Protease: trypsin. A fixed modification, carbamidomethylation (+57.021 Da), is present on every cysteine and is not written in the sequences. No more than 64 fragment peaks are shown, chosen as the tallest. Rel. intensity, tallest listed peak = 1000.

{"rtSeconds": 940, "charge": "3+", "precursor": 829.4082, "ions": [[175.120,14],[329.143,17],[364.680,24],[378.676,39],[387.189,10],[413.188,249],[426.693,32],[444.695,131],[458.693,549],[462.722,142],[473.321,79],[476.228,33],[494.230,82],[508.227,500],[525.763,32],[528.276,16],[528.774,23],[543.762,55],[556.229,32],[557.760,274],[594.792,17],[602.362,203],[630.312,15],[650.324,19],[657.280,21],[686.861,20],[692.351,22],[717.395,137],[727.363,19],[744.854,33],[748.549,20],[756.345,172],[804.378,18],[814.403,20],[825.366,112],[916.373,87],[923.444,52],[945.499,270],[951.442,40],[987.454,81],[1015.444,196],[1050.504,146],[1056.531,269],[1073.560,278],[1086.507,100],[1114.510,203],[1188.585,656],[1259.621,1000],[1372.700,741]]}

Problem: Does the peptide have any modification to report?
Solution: Yes. Mods: oxidation on M1.

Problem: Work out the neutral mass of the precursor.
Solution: With 1.00728 as the proton mass, (m/z − 1.00728) × 3 = 2485.203 Da.

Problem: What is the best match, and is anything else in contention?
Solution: M(ox)RHDTVCVVLADQDLDEGKIR
Estimated probability: 98%

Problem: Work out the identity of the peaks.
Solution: y1 +R = 175.12 | y4 +GKI = 473.32 | y5 +E = 602.36 | y6 +D = 717.40 | y8 +DL = 945.50 | y9 +Q = 1073.56 | y10 +D = 1188.59 | y10++ = 594.79 | y11 +A = 1259.62 | y11++ = 630.31 | y12 +L = 1372.70 | y12++ = 686.86 | b4 = 556.23 | b5 +T = 657.28 | b5++ = 329.14 | b6 +V = 756.35 | b6++ = 378.68 | b7 +C = 916.37 | b7++ = 458.69 | b8 +V = 1015.44 | b8++ = 508.23 | b9 +V = 1114.51 | b9++ = 557.76 | y9-NH3 = 1056.53 | y9-H2O++ = 528.28 | y9-NH3++ = 528.77 | b6-CH4SO = 692.35 | b8-CH4SO = 951.44 | a8 = 987.45

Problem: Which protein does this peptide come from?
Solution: Cell division protein CDC48CY (TGVEG_273090, B9PFU8, Toxoplasma gondii), residues 65 to 85 (shared; other genes: 1).

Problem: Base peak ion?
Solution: Assignment for m/z 1259.621: y11, i.e. the last 11 residues (ADQDLDEGKIR), charge 1+.

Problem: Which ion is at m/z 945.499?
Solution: Ion y8 is the peak at m/z 945.499: the last 8 residues (DLDEGKIR), charge 1+.

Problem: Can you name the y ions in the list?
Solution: y1, y4, y5, y6, y8, y9, y10, y11 and y12.